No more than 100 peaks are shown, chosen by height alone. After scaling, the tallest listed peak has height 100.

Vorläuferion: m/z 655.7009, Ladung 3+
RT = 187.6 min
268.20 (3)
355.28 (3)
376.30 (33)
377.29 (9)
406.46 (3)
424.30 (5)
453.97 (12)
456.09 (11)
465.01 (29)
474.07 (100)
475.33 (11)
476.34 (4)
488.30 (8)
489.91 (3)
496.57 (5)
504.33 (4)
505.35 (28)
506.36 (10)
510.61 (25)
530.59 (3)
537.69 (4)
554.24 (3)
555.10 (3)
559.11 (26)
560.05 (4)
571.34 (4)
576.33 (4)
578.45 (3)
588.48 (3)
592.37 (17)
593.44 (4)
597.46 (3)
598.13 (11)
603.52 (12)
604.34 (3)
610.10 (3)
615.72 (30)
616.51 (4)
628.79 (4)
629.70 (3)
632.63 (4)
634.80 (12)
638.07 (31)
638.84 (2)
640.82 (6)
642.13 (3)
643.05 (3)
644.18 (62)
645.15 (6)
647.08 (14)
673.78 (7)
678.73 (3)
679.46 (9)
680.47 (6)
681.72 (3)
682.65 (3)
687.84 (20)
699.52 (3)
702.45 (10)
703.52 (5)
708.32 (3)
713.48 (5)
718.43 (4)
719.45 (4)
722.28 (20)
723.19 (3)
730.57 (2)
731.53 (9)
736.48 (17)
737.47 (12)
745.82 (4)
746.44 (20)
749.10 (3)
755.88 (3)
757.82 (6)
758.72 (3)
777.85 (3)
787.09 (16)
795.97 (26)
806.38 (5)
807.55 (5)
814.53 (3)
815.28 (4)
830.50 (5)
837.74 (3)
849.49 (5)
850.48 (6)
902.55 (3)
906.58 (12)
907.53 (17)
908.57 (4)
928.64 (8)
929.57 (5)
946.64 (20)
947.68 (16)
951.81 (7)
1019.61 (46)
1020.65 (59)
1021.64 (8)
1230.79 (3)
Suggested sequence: (+229.16)-AWQSFGLPLGSSEK(+229.16) 99%
Molecular formula: C85[13C]8H143N19[15N]2O25; Precursor error: +1.8 ppm; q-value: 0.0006; Observed mass: 1964.081 Da
Fragment ions: 474.07 -> y7++, 644.18 -> b10++, 1019.61 -> b7+, 376.30 -> y1+, 615.72 -> b9++, 465.01 -> y7-H2O++, 505.35 -> y2+, 559.11 -> y9++ or b8++, 510.61 -> b7++, 687.84 -> b11++, 946.64 -> y7+, 592.37 -> y3+, 736.48 -> y5+, 453.97 -> b6++, 906.58 -> b6+, 506.36 -> y2+ iso1, 702.45 -> b4+, 679.46 -> y4+, 377.29 -> y1+ iso1, 488.30 -> y2-NH3+, 703.52 -> b4+ iso1, 593.44 -> y3+ iso1, 718.43 -> y5-H2O+

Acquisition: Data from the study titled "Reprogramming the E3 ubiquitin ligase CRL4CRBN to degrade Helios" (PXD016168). The sample material stems from Homo sapiens. Sample details: run type: fraction series; strain: Jurkat; material: cells; health: T-cell acute lymphoblastic leukemia cell line; time: 4 hours; tmt channels: vehicle (DMSO) x3, ALV1 1 µM, ALV2 1 µM; fraction: 13. Protein digestion was performed with trypsin. Acquisition details: instrument Orbitrap Fusion Lumos, fragmentation CID. Fragment tolerance: 0.5 m/z.